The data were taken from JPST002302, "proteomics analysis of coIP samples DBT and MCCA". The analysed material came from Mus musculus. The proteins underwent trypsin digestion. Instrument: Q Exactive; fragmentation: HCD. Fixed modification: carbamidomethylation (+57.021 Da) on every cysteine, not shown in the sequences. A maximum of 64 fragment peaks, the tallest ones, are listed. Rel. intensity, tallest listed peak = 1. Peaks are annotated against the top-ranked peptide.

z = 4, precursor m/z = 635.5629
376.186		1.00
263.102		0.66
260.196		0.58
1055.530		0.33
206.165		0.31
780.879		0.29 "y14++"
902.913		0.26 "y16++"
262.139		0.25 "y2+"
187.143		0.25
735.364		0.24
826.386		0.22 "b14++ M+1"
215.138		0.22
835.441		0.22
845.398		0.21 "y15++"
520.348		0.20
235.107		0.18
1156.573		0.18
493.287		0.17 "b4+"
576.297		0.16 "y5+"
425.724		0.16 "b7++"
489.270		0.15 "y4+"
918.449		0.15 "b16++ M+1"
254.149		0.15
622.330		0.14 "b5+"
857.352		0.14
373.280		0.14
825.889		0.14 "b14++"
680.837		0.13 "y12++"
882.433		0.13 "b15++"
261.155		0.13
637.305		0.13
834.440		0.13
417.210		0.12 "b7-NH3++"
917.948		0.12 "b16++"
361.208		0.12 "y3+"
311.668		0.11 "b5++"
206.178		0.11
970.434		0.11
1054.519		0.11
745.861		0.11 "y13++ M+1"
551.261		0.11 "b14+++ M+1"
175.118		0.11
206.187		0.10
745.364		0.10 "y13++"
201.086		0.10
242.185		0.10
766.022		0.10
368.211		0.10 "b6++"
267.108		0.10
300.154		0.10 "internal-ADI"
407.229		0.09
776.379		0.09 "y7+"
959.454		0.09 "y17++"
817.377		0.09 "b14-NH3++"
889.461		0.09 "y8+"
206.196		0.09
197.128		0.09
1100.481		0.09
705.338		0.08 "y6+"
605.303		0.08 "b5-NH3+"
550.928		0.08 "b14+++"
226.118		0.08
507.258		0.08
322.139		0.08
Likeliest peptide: KVQHELDEAEERADIAESQVN[+0.9840]K
Confidence: 90%
Also possible: KVQHELDEAEERADIAESQ[+0.9840]VNK (prob. 5%)
The site of the modification is ambiguous.
Error: +1.1 ppm; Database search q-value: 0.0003; Stretches of unproven order: K1-H4, E11-D14, N21-K22